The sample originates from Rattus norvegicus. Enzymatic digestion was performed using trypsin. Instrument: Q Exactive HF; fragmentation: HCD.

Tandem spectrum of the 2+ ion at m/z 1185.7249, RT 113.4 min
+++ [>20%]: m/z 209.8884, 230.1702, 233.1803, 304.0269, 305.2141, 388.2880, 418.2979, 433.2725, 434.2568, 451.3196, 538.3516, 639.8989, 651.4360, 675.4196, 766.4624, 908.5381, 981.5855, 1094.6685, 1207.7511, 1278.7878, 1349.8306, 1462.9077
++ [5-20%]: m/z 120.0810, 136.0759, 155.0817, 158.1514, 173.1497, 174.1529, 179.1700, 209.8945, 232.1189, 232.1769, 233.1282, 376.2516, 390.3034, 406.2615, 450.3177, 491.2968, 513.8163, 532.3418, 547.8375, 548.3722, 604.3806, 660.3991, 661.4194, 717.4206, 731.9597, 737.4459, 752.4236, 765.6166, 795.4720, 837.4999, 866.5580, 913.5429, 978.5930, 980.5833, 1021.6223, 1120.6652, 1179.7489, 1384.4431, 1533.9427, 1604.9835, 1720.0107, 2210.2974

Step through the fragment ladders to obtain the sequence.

The precursor is at m/z 1185.7249, its charge is 2+, and its neutral mass is 2369.435 Da.

y ladder (C-terminus first), start = water + proton (19.018):
y1 451.3196: +432.3018 = K(+304.21)
y2 538.3516: +87.0320 = S
y3 651.4360: +113.0844 = L/I
y4 766.4624: +115.0264 = D
y5 837.4999: +71.0375 = A
y6 908.5381: +71.0382 = A
y7 1021.6223: +113.0842 = L/I
From the end of the y ladder to the whole peptide (MH+): 1348.82 = an unresolved gap

The b ladder begins at 1.007 (a proton) and is read from the N-terminus:
b1 434.2568: +433.2495 = E with the terminal +304.21
b2 866.5580: +432.3012 = K(+304.21)
b3 981.5855: +115.0275 = D
b4 1094.6685: +113.0830 = L/I
b5 1207.7511: +113.0826 = L/I
b6 1278.7878: +71.0367 = A
b7 1349.8306: +71.0428 = A
b8 1462.9077: +113.0771 = L/I
b9 1533.9427: +71.0350 = A
b10 1604.9835: +71.0408 = A
b11 1720.0107: +115.0272 = D
Spacing between the final b ion and MH+ minus water: 632.42 = an unresolved gap

Assigned peptide (tmtpro)-EK(tmtpro)DILAAIAADLSK(tmtpro), theoretical mass 2369.435 Da. Caveat: nothing in these steps tells L from I.

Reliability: high, 99%
Fragment annotation:
305.2141: tag ion
406.2615: a1
434.2568: b1
451.3196: y1
538.3516: y2
651.4360: y3
661.4194: int. K(tmtpro)DI
675.4196: b7 2+
731.9597: b8 2+
766.4624: y4
837.4999: y5
866.5580: b2
908.5381: y6
981.5855: b3
1021.6223: y7
1094.6685: b4
1207.7511: b5
1278.7878: b6
1349.8306: b7
1462.9077: b8
1533.9427: b9
1604.9835: b10
1720.0107: b11